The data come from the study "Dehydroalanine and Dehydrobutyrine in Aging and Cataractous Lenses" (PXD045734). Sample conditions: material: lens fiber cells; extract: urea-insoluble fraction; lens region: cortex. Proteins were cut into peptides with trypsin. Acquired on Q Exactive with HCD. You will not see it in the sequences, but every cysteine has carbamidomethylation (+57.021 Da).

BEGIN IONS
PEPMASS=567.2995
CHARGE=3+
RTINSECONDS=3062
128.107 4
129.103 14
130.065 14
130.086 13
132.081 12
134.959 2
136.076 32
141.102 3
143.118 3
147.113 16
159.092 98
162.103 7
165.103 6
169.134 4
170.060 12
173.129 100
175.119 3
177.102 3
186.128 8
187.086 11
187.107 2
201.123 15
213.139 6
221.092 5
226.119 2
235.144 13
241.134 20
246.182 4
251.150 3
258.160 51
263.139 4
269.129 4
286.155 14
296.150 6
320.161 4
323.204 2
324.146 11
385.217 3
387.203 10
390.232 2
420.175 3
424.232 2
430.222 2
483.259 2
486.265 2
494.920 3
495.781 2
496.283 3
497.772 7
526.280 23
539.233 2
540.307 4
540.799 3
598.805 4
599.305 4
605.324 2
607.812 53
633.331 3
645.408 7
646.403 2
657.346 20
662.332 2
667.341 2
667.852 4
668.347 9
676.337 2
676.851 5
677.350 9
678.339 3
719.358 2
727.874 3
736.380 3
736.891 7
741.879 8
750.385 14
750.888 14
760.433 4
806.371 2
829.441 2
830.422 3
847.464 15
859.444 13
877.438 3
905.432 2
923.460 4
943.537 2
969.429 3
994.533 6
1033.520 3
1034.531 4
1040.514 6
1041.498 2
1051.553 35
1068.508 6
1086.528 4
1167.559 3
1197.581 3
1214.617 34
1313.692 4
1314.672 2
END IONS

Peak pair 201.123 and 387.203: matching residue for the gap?
Peak-to-peak difference 186.080; matches tryptophan (W), residue mass 186.079.

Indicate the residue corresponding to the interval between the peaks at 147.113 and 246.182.
Observed difference: 99.069. Matching residue: valine (V). Residue mass: 99.068.

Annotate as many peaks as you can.
  147.113 y1
  246.182 y2
  390.232 y4
  645.408 y6
  323.204 y6++
  760.433 y7
  847.464 y8
  424.232 y8++
  994.533 y9
  497.772 y9++
  1051.553 y10
  526.280 y10++
  1214.617 y11
  607.812 y11++
  1313.692 y12
  657.346 y12++
  750.385 y13++
  201.123 b2
  387.203 b3
  129.103 y1-H2O
  130.086 y1-NH3
  187.107 y4-NH3++
  1034.531 y10-NH3
  1197.581 y11-NH3
  598.805 y11-H2O++
  741.879 y13-NH3++
  173.129 a2
  221.092 internal YG
  235.144 internal VY-CO
  258.160 internal WV-CO
  263.139 internal VY
  286.155 internal WV
  320.161 internal VYG
  136.076 immonium Y
  159.092 immonium W
  599.305 y11-H2O++ 13C
  750.888 y13++ 13C

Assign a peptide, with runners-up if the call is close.
1) SLWVYGFSDRVGSVK: 99%

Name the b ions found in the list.
b2 and b3.